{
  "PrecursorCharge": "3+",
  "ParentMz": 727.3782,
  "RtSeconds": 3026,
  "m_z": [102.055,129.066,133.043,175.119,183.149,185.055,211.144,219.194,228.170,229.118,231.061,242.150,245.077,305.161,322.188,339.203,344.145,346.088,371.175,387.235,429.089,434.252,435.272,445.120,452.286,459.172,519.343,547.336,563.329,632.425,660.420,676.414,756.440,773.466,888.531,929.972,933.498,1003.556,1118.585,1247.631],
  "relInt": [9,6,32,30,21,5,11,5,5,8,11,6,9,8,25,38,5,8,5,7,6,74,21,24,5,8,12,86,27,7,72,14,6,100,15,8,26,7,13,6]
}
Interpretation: [iTRAQ8plex]-EIILDDDEC[Carbamidomethyl]PLQIFR - confident
Calculated mass: 2179.1138 Da; Mass error: -0.5 ppm; Explained intensity: 93%; Backbone bonds with an ion: 13 of 14; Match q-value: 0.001; Observed mass: 2179.113 Da; Residues the ladder does not order: L4-D5
Fragment assignments: immonium E at 102.06 | immonium C(cam) at 133.04 | y1 at 175.12 | internal PL-28 at 183.15 | internal PL at 211.14 | internal LD at 229.12 | internal DD at 231.06 | internal LQ at 242.15 | internal DE at 245.08 | y2-17 at 305.16 | y2 at 322.19 | internal PLQ at 339.20 | internal LDD at 344.15 | internal DDD at 346.09 | internal C[Carbamidomethyl]PL at 371.18 | y6^2 at 387.24 | b1 at 434.25 | y3 at 435.27 | internal PLQI at 452.29 | internal LDDD at 459.17 | a2 at 519.34 | b2 at 547.34 | y4 at 563.33 | a3 at 632.43 | b3 at 660.42 | y5 at 676.41 | y6-17 at 756.44 | y6 at 773.47 | b5 at 888.53 | y7 at 933.50 | b6 at 1003.56 | b7 at 1118.59 | b8 at 1247.63

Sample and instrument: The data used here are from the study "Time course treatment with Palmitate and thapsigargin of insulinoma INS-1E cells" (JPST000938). The sample material stems from Rattus rattus. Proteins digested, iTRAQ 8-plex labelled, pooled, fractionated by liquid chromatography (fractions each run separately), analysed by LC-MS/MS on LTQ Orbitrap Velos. Sample conditions: material: INS-1E insulinoma cells; strain: INS-1E. Enzyme used for proteolysis: trypsin. The measurements used LTQ Orbitrap Velos as the mass spectrometer and HCD for fragmentation.